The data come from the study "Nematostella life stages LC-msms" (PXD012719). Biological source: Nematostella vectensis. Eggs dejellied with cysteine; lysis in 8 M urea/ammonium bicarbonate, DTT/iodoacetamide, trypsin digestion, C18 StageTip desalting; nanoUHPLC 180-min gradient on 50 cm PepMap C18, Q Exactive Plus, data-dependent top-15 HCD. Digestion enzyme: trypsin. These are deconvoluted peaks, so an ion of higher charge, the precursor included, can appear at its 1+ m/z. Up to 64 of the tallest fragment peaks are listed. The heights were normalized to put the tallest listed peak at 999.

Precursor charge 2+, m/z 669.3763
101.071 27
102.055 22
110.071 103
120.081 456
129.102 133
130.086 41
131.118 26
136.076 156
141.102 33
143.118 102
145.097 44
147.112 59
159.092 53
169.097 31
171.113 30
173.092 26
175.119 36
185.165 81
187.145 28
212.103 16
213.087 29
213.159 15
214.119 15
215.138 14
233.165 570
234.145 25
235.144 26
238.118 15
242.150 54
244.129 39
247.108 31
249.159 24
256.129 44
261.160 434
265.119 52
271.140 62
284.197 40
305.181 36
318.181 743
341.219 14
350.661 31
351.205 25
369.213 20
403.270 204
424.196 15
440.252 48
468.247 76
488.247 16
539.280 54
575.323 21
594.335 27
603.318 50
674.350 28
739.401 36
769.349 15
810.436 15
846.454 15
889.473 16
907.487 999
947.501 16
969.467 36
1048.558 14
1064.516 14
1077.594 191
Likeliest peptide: FIGIPASLAYASK
Confidence in the match: 99%
Chemical formula: C64H100N14O17 | Intensity explained: 76% | Cleavages seen: 10 of 12 | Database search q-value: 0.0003 | Protein: peptidylprolyl isomerase (NEMVEDRAFT_v1g245848, A7SKD6) | Location: 245-257 | Species: Nematostella vectensis | Precursor neutral mass: 1336.738 Da | Order not shown by the fragments: F1-I2, S7-L8
Identified fragments: y9 (907.487); b3 (318.181); a2 (233.165); immonium F (120.081); b2 (261.160); y11 (1077.594); immonium Y (136.076); y1-H2O (129.102); IG-CO internal (143.118); y4 (468.247); y1 (147.112); y5 (539.280); PASLA internal (440.252); PAS internal (256.129); y1-NH3 (130.086); IGI internal (284.197); y7 (739.401); y3 (305.181); PA-CO internal (141.102); PA internal (169.097); IG internal (171.113); y2 (234.145); IPAS internal (369.213); y9-H2O (889.473); y8 (810.436); PAS-H2O internal (238.118)